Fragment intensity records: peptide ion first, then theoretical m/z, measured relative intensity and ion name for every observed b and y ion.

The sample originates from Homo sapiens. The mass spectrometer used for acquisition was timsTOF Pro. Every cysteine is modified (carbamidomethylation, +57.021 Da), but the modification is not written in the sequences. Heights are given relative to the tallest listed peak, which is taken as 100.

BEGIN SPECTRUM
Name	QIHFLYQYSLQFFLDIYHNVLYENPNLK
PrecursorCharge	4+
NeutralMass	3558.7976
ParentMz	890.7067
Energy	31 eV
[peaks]
465.745 / 77 "b7^2"
471.293 / 41 "y4"
547.277 / 100 "b8^2"
590.793 / 46 "b9^2"
647.335 / 80 "b10^2"
711.364 / 76 "b11^2"
714.378 / 100 "y6"
752.383 / 64 "y12^2"
784.898 / 42 "b12^2"
802.425 / 53 "b6"
866.439 / 69 "y14^2"
877.441 / 58 "y7"
914.975 / 49 "b14^2"
922.981 / 6 "y15^2"
930.483 / 61 "b7"
990.525 / 26 "y8"
996.515 / 31 "y16^2"
1070.049 / 50 "y17^2"
1180.579 / 33 "b9"
1190.620 / 47 "y19^2"
1203.637 / 56 "y10"
END SPECTRUM

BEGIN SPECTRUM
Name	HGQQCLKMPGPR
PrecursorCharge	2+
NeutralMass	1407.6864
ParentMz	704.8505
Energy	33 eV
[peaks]
195.088 / 91 "b2"
272.172 / 81 "y2"
323.146 / 44 "b3"
451.205 / 100 "b4"
958.496 / 44 "y8"
1086.555 / 45 "y9"
1137.529 / 16 "b10"
1214.613 / 48 "y10"
END SPECTRUM

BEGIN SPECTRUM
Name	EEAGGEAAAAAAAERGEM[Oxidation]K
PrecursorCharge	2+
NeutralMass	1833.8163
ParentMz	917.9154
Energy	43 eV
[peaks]
444.173 / 60 "b5"
715.289 / 69 "b8"
786.326 / 48 "b9"
857.364 / 59 "b10"
907.430 / 69 "y8"
978.467 / 85 "y9"
1049.504 / 100 "y10"
1120.542 / 79 "y11"
1391.658 / 95 "y14"
END SPECTRUM

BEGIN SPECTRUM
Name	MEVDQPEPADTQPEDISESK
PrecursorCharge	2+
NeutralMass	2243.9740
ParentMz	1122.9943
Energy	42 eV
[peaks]
450.219 / 100 "y4"
563.304 / 45 "y5"
603.244 / 80 "b5"
829.340 / 46 "b7"
904.426 / 48 "y8"
926.392 / 25 "b8"
1341.563 / 68 "b12"
1416.649 / 41 "y13"
END SPECTRUM

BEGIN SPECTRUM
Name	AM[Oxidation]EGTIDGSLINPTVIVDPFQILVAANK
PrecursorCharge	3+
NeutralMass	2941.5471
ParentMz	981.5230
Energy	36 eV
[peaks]
403.230 / 83 "y4"
502.298 / 75 "y5"
550.827 / 74 "y10^2"
608.340 / 100 "y11^2"
615.382 / 72 "y6"
619.276 / 62 "b6"
728.466 / 38 "y7"
920.022 / 65 "y17^2"
991.440 / 43 "b10"
1100.646 / 53 "y10"
1104.524 / 9 "b11"
1215.673 / 6 "y11"
1515.736 / 39 "b15"
END SPECTRUM

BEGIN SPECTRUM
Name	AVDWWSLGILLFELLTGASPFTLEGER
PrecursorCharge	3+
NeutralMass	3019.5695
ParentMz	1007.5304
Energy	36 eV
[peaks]
472.219 / 82 "b4"
490.226 / 96 "y4"
582.288 / 100 "y11^2"
603.310 / 60 "y5"
632.812 / 72 "y12^2"
658.298 / 49 "b5"
704.357 / 47 "y6"
745.330 / 72 "b6"
858.414 / 35 "b7"
915.436 / 58 "b8"
948.479 / 35 "y8"
1035.510 / 53 "y9"
1106.548 / 38 "y10"
1163.569 / 49 "y11"
1264.617 / 41 "y12"
1401.757 / 26 "b12"
END SPECTRUM

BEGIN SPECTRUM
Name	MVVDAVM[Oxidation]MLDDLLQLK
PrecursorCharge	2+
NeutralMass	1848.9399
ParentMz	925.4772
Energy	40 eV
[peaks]
231.116 / 73 "b2"
260.197 / 37 "y2"
388.255 / 38 "y3"
445.212 / 100 "b4"
501.340 / 79 "y4"
516.249 / 39 "b5"
614.424 / 25 "y5"
615.317 / 29 "b6"
729.451 / 22 "y6"
762.352 / 14 "b7"
844.477 / 50 "y7"
957.562 / 42 "y8"
1006.477 / 5 "b9"
1121.504 / 51 "b10"
1235.637 / 19 "y10"
1334.706 / 39 "y11"
END SPECTRUM

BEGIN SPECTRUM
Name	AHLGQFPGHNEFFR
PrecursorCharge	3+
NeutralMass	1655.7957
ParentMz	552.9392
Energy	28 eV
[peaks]
209.103 / 93 "b2"
322.187 / 40 "y2"
425.204 / 100 "y6^2"
453.714 / 58 "y7^2"
469.256 / 12 "y3"
473.238 / 48 "b9^2"
502.241 / 93 "y8^2"
507.267 / 48 "b5"
530.260 / 51 "b10^2"
575.775 / 34 "y9^2"
594.781 / 57 "b11^2"
598.298 / 24 "y4"
639.804 / 55 "y10^2"
654.336 / 61 "b6"
668.315 / 29 "y11^2"
712.341 / 36 "y5"
724.857 / 24 "y12^2"
751.389 / 34 "b7"
793.387 / 51 "y13^2"
808.410 / 15 "b8"
849.400 / 22 "y6"
906.422 / 30 "y7"
945.469 / 31 "b9"
1003.474 / 64 "y8"
END SPECTRUM

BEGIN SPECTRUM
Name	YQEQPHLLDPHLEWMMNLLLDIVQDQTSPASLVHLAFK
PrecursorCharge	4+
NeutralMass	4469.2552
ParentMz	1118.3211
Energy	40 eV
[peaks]
292.129 / 76 "b2"
478.302 / 58 "y4"
549.230 / 85 "b4"
585.338 / 76 "y11^2"
615.361 / 34 "y5"
635.861 / 62 "y12^2"
679.828 / 62 "b11^2"
736.370 / 95 "b12^2"
783.342 / 89 "b6"
800.891 / 82 "b13^2"
821.433 / 74 "y15^2"
870.968 / 92 "y16^2"
1009.510 / 51 "b8"
1082.636 / 67 "y10"
1124.537 / 100 "b9"
1138.535 / 89 "b18^2"
1398.774 / 24 "y13"
END SPECTRUM

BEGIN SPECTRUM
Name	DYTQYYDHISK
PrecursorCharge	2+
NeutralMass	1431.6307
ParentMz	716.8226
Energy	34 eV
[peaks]
279.098 / 87 "b2"
508.204 / 48 "b4"
599.315 / 100 "y5"
762.378 / 81 "y6"
925.441 / 68 "y7"
1053.500 / 52 "y8"
1154.548 / 44 "y9"
END SPECTRUM

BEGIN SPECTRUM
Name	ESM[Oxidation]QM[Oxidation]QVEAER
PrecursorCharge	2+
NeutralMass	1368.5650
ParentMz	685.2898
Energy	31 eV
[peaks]
504.241 / 100 "y4"
603.310 / 69 "y5"
731.368 / 71 "y6"
767.270 / 46 "b6"
866.338 / 34 "b7"
878.404 / 65 "y7"
1006.462 / 41 "y8"
END SPECTRUM